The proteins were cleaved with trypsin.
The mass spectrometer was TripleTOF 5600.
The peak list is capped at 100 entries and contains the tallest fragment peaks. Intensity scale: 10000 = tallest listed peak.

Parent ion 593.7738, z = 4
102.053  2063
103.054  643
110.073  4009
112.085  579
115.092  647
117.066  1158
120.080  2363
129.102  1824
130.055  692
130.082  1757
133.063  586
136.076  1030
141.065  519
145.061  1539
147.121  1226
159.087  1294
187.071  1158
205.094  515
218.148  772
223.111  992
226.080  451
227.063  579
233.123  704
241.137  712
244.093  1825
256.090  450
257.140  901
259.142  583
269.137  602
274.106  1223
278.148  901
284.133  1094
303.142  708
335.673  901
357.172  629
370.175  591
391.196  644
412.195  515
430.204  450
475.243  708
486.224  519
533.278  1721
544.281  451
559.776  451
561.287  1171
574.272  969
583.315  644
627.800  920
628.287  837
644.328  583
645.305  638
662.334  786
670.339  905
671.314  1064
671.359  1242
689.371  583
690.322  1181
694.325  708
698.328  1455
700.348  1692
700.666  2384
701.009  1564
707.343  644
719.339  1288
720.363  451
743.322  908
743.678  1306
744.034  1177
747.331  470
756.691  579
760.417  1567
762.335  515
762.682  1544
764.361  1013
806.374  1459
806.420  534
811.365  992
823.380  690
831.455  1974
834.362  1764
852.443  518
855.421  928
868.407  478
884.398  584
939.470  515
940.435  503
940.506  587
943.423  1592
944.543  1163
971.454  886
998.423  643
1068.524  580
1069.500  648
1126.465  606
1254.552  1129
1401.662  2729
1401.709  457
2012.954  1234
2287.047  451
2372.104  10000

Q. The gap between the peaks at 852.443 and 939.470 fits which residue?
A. A difference of 87.027 is observed; it matches serine (S), residue mass 87.032.

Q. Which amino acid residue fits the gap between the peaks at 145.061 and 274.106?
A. Taking the difference yields 129.045, in agreement with glutamate (E), residue mass 129.043.

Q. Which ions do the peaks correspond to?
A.
| m/z | ion |
|---|---|
| 110.073 | H immonium |
| 117.066 | a2 |
| 120.080 | F immonium |
| 129.102 | y1-H2O |
| 136.076 | Y immonium |
| 145.061 | b2 |
| 218.148 | y2 |
| 256.090 | b3-H2O |
| 274.106 | b3 |
| 430.204 | int ESGR |
| 486.224 | b9²⁺ |
| 533.278 | y4 |
| 574.272 | b6 |
| 627.800 | y10²⁺ |
| 671.314 | b7 |
| 671.359 | y5-H2O |
| 689.371 | y5 |
| 762.335 | y19³⁺ |
| 834.362 | b8 |
| 852.443 | y6 |
| 939.470 | y7 |
| 971.454 | b9 |
| 1068.524 | y8 |
| 1254.552 | y10 |
| 1401.662 | y11 |

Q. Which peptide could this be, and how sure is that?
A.
#1 SGESGRPYHFGEESYREWAK (secure)

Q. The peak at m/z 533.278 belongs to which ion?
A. Assignment for m/z 533.278: y4, i.e. the last 4 residues (EWAK), charge 1+.